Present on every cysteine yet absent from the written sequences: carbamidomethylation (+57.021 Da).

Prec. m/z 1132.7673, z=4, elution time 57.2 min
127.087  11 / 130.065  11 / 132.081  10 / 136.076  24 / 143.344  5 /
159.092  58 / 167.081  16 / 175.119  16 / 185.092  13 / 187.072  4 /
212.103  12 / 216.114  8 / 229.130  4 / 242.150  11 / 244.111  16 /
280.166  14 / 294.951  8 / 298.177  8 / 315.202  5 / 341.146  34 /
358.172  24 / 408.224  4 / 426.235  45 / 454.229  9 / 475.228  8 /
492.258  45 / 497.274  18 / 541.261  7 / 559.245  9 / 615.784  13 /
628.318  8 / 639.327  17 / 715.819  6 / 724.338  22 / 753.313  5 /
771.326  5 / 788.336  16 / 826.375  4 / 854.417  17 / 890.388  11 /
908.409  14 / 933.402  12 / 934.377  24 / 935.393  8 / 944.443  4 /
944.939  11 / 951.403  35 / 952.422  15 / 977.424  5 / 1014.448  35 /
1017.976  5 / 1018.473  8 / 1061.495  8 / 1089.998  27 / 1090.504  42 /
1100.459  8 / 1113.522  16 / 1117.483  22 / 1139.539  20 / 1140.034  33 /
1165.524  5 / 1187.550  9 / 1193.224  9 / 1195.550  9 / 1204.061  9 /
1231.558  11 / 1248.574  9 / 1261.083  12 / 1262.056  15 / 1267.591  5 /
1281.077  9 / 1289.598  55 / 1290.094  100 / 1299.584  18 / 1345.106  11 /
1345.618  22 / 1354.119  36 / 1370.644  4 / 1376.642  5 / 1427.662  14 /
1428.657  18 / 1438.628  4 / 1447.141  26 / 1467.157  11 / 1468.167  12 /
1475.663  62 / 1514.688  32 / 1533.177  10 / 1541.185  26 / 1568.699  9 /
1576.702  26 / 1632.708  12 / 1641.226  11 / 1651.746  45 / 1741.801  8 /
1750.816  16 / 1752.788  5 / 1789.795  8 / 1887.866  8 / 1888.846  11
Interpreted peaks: 1290.094 = y23(2+) 13C, 1475.663 = y26(2+), 159.092 = immonium W, 1289.598 = y23(2+), 1651.746 = y14, 492.258 = y4, 426.235 = int PSLQ, 1090.504 = y19(2+) 13C, 1354.119 = y24(2+), 1014.448 = y8, 951.403 = b8, 341.146 = b3-NH3, 1140.034 = y20(2+) 13C, 1514.688 = y13, 1089.998 = y19(2+), 1576.702 = y28(2+), 1447.141 = y25(2+), 1541.185 = y27(2+), 358.172 = b3, 934.377 = b8-NH3, 136.076 = immonium Y, 1345.618 = y24-NH3(2+), 1117.483 = b10-H2O, 724.338 = b13(2+), 1139.539 = y20(2+), 497.274 = int PSLQA, 1428.657 = y12 13C, 1299.584 = y10, 854.417 = y7, 639.327 = y5, 175.119 = y1, 167.081 = int PS-H2O, 1113.522 = y9, 1750.816 = y15, 788.336 = b7, 244.111 = int GW, 280.166 = int PSL-H2O, 1427.662 = y12, 615.784 = b11-H2O(2+), 185.092 = int PS, 933.402 = b8-H2O, 1261.083 = y22(2+), 212.103 = b2-NH3, 1345.106 = y24-H2O(2+), 242.150 = int LQ, 1467.157 = y26-NH3(2+), 1231.558 = b11-NH3, 1195.550 = y21-NH3(2+), 559.245 = b10-H2O(2+), 454.229 = b4-NH3, 1248.574 = b11, 1281.077 = y23-NH3(2+), 1204.061 = y21(2+), 1193.224 = y32(3+), 1061.495 = y18(2+), 298.177 = int PSL, 475.228 = y4-NH3, 216.114 = int GW-CO, 1887.866 = y16, 628.318 = int PSLQAM, 1018.473 = y17(2+) 13C, 541.261 = b5-NH3, 715.819 = b13-NH3(2+), 1017.976 = y17(2+), 771.326 = b7-NH3, 1376.642 = b12, 229.130 = b2, 944.443 = y16(2+), 1370.644 = y11, 1438.628 = y25-NH3(2+), 826.375 = y14(2+), 187.072 = int GE
Proposed sequence: (carb)-KGELSDDYPSLQAMGWEGNEVGSFHVHSGAWVCSQFPGYR, probability 65%; else K(carb)GELSDDYPSLQAMGWEGNEVGSFHVHSGAWVCSQFPGYR, probability 20%; else something unlisted, probability 15%
Positional isomers that this scan does not fully resolve.
From protein: Beta-crystallin A4 (CRYBA4, P53673)
Organism: Homo sapiens
Precursor neutral mass: 4527.040 Da

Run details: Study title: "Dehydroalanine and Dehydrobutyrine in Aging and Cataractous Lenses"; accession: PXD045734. The sample material stems from Homo sapiens. Conditions of this sample: material: lens fiber cells; extract: urea-soluble fraction; lens region: inner nucleus. The enzyme used for digestion was trypsin. Note that the data were acquired on Q Exactive with HCD fragmentation.